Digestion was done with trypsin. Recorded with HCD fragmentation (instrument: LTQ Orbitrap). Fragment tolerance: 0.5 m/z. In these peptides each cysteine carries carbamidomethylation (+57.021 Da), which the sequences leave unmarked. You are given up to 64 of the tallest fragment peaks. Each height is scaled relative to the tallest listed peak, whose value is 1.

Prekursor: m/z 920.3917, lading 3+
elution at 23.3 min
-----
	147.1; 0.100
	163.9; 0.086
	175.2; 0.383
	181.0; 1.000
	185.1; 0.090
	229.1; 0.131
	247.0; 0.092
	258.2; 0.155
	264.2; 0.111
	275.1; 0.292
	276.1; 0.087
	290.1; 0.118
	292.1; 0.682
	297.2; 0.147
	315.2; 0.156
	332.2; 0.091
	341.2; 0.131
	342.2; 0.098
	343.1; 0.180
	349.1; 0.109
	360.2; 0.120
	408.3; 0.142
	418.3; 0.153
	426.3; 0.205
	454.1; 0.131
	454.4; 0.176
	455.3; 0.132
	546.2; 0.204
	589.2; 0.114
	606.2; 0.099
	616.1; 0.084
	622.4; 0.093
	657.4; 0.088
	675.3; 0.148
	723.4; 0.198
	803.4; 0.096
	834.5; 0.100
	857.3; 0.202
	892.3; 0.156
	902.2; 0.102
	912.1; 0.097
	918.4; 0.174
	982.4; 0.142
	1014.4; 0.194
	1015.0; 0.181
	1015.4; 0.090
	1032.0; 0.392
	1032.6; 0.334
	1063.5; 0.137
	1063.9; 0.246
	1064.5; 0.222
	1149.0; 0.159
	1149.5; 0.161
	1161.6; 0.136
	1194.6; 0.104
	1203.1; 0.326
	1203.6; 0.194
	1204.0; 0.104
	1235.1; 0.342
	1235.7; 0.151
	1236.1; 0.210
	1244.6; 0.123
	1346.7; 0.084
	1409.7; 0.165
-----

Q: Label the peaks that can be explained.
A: 175.2: y(1) | 290.1: y(2) | 418.3: y(3) | 546.2: y(4) | 675.3: y(5) | 918.4: y(7) | 1032.6: y(8) | 1161.6: y(9) | 1409.7: y(11) | 892.3: y(14)(2+) | 1063.9: y(17)(2+) | 1149.0: y(19)(2+) | 292.1: b(2) | 349.1: b(3) | 1235.7: b(21)(2+) | 657.4: y(5)-18 | 275.1: b(2)-17 | 332.2: b(3)-17 | 264.2: a(2) | 1064.5: a(10) | 834.5: y(13)(2+) or a(8)

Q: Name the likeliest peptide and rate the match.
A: YQGDGIVEDDEETM[+15.9949]ENNEEKKDR (confidence 0.99)